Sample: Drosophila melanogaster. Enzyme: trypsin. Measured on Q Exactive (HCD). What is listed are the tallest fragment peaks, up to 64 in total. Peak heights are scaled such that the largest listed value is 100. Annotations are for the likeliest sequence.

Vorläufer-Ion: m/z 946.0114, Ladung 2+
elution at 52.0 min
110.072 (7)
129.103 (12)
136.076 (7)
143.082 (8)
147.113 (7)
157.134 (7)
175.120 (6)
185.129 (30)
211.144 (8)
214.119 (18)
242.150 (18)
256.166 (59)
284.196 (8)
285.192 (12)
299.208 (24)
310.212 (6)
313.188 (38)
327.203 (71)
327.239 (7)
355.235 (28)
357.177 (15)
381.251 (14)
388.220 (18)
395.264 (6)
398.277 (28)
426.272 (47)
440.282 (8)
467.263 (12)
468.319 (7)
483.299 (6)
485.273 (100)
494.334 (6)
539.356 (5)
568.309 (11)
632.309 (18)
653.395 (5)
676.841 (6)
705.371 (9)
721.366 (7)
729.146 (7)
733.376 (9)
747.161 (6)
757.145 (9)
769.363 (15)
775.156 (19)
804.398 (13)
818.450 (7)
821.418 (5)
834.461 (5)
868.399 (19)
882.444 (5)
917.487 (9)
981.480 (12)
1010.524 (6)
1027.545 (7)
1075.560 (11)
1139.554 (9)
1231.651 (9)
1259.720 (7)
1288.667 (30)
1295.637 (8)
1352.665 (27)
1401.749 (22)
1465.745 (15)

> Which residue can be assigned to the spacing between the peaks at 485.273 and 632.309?
They sit 147.036 apart, and that matches methionine (M) with oxidation (residue mass 147.035).

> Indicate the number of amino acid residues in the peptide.
Peptide length = 19 residues.

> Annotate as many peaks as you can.
485.273 (y5+) | 327.203 (b4+) | 256.166 (b3+) | 426.272 (b5+) | 313.188 (internal AAAV) | 185.129 (b2+) | 1288.667 (y13-CH4SO+) | 355.235 (internal AAVL) | 398.277 (a5+) | 1352.665 (y13+) | 299.208 (a4+) | 1401.749 (y14-CH4SO+) | 388.220 (y4+) | 214.119 (internal AAA) | 632.309 (y6+) | 242.150 (internal QI) | 1465.745 (y14+) | 357.177 (internal VEQ) | 769.363 (y7+) | 129.103 (y1-H2O+) | 467.263 (y5-H2O+) | 568.309 (y6-CH4SO+) | 1075.560 (y10-CH4SO+) | 705.371 (y7-CH4SO+) | 1139.554 (y10+) | 733.376 (y14++) | 1231.651 (y12-CH4SO+) | 1295.637 (y12+) | 284.196 (internal AVL) | 143.082 (internal AA) | 1259.720 (b13+) | 818.450 (y8-CH4SO+) | 157.134 (a2+) | 110.072 (immonium H) | 147.113 (y1+) | 676.841 (y13++) | 539.356 (b6+) | 882.444 (y8+) | 653.395 (b8+)

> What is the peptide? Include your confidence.
LAAAVLGGVEQIHM[+15.9949]PPGSK - high, 99%